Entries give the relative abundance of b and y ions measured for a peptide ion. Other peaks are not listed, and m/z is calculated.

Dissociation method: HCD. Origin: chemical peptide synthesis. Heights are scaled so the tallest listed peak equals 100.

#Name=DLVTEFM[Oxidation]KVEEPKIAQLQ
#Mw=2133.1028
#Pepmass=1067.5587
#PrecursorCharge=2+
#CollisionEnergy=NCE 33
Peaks
1337.6294=6 (b11)
1208.5868=3 (b10)
1154.6416=6 (y10)
1079.5442=5 (b9)
1055.5731=4 (y9)
994.5241=4 (b17²⁺)
937.9821=6 (b16²⁺)
926.5306=5 (y8)
903.9689=4 (y15²⁺)
873.9528=2 (b15²⁺)
838.4342=4 (b14²⁺)
797.4880=19 (y7)
715.3896=5 (y12²⁺)
705.3454=2 (b6)
558.2770=4 (b5)
540.2757=4 (b9²⁺)
459.2562=3 (y4)
429.2344=4 (b4)
388.2191=3 (y3)
328.1867=11 (b3)
260.1605=36 (y2)
229.1183=19 (b2)
147.0764=100 (y1)

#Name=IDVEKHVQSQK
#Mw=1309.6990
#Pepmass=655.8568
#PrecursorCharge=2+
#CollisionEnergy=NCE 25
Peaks
983.5269=14 (y8)
949.5101=18 (b8)
854.4843=20 (y7)
821.4516=7 (b7)
726.3893=45 (y6)
722.3832=5 (b6)
599.3148=20 (y10²⁺)
589.3304=11 (y5)
585.3243=7 (b5)
582.8040=20 (b10²⁺)
541.8013=100 (y9²⁺)
492.2671=7 (y8²⁺)
490.2620=18 (y4)
457.2293=16 (b4)
362.2034=16 (y3)
328.1867=16 (b3)
229.1183=14 (b2)
147.1128=7 (y1)

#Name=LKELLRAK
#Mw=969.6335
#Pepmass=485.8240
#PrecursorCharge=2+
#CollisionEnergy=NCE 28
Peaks
857.5567=4 (y7)
824.5353=2 (b7)
753.4981=2 (b6)
729.4617=100 (y6)
600.4191=21 (y5)
487.3351=10 (y4)
484.3130=2 (b4)
429.2820=34 (y7²⁺)
374.2510=4 (y3)
371.2289=8 (b3)
365.2345=2 (y6²⁺)
242.1863=16 (b2)
218.1499=1 (y2)
147.1128=5 (y1)

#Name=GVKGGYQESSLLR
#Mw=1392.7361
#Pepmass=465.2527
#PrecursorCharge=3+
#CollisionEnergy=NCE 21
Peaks
819.3995=9 (b8)
704.3937=66 (y6)
690.3569=25 (b7)
619.3304=31 (y11²⁺)
610.3195=11 (b12²⁺)
575.3511=100 (y5)
562.2984=34 (b6)
555.2829=1 (y10²⁺)
488.3191=56 (y4)
453.7194=7 (b9²⁺)
416.7298=5 (y7²⁺)
410.2034=23 (b8²⁺)
401.2871=23 (y3)
399.2350=4 (b5)
352.7005=2 (y6²⁺)
345.6821=29 (b7²⁺)
288.2030=17 (y2)
288.1792=6 (y5²⁺)
285.1921=2 (b3)
281.6528=2 (b6²⁺)
244.6632=3 (y4²⁺)
175.1190=8 (y1)
157.0972=14 (b2)

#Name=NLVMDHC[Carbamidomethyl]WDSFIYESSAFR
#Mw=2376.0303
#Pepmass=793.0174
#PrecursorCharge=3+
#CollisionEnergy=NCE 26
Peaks
1518.6504=7 (b12)
1405.5664=13 (b11)
1258.4979=10 (b10)
1206.5790=2 (y10)
1171.4659=6 (b9)
1075.4590=17 (y17²⁺)
1025.9247=9 (y16²⁺)
972.4785=21 (y8)
902.8911=2 (y14²⁺)
859.3945=100 (y7)
841.3605=6 (b13²⁺)
759.8289=6 (b12²⁺)
703.2868=13 (b11²⁺)
696.3311=43 (y6)
629.7526=12 (b10²⁺)
586.2366=4 (b9²⁺)
567.2885=39 (y5)
486.7429=4 (y8²⁺)
480.2565=11 (y4)
430.2009=7 (y7²⁺)
393.2245=5 (y3)
327.2027=7 (b3)
322.1874=5 (y2)
228.1343=14 (b2)
175.1190=12 (y1)

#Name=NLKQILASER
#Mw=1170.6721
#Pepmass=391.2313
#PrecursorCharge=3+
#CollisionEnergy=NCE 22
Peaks
816.4574=1 (y7)
710.4559=3 (b6)
688.3988=1 (y6)
597.3719=46 (b5)
575.3148=17 (y5)
529.3218=2 (y9²⁺)
484.2878=17 (b4)
472.7798=8 (y8²⁺)
462.2307=100 (y4)
391.1936=42 (y3)
356.2292=5 (b3)
355.7316=2 (b6²⁺)
304.1616=3 (y2)
299.1896=2 (b5²⁺)
288.1610=3 (y5²⁺)
231.6190=4 (y4²⁺)
228.1343=3 (b2)
175.1190=4 (y1)

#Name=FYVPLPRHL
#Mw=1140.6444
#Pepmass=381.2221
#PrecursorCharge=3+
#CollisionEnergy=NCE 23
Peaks
732.4515=44 (y6)
635.3987=10 (y5)
522.3147=64 (y4)
507.2602=3 (b4)
497.7953=5 (y8²⁺)
425.2619=1 (y3)
416.2636=45 (y7²⁺)
410.2074=7 (b3)
366.7294=100 (y6²⁺)
318.2030=2 (y5²⁺)
311.1390=19 (b2)
261.6610=5 (y4²⁺)
132.1019=2 (y1)

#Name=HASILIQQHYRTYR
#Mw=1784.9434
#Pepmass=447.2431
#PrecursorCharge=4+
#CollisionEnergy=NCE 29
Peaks
689.3729=10 (y10²⁺)
635.3875=5 (b6)
632.8309=55 (y9²⁺)
576.2889=100 (y8²⁺)
522.3035=49 (b5)
512.2596=38 (y7²⁺)
448.2303=14 (y6²⁺)
422.2230=4 (y9³⁺)
409.2194=42 (b4)
379.7008=6 (y5²⁺)
296.1353=11 (b3)
209.1033=17 (b2)
175.1190=10 (y1)

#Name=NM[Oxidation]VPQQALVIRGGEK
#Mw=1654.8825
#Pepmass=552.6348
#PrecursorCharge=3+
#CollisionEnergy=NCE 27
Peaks
1070.6317=2 (y10)
942.5731=1 (y9)
871.5359=2 (y8)
771.4271=1 (y14²⁺)
758.4519=2 (y7)
697.9094=33 (y13²⁺)
648.3751=100 (y12²⁺)
599.8488=2 (y11²⁺)
535.8195=2 (y10²⁺)
361.1540=10 (b3)
262.0856=25 (b2)
147.1128=3 (y1)

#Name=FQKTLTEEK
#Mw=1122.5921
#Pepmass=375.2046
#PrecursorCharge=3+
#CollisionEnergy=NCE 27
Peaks
848.4724=4 (y7)
720.3774=57 (y6)
619.3297=29 (y5)
618.3610=3 (b5)
506.2457=100 (y4)
505.2769=23 (b4)
488.7691=7 (y8²⁺)
424.7398=22 (y7²⁺)
405.1980=24 (y3)
404.2292=7 (b3)
309.6841=2 (b5²⁺)
276.1554=47 (y2)
253.6265=8 (y4²⁺)
253.1421=3 (b4²⁺)
203.1026=5 (y3²⁺)
147.1128=34 (y1)

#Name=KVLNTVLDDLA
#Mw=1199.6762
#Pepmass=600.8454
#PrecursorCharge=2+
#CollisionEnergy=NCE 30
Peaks
1111.6357=2 (b10)
998.5517=100 (b9)
883.5247=9 (b8)
768.4978=13 (b7)
655.4138=29 (b6)
556.3453=8 (b5)
546.2770=4 (y5)
499.7795=3 (b9²⁺)
455.2976=3 (b4)
442.2660=1 (b8²⁺)
384.7525=2 (b7²⁺)
341.2547=6 (b3)
328.2105=5 (b6²⁺)
228.1707=2 (b2)
203.1390=12 (y2)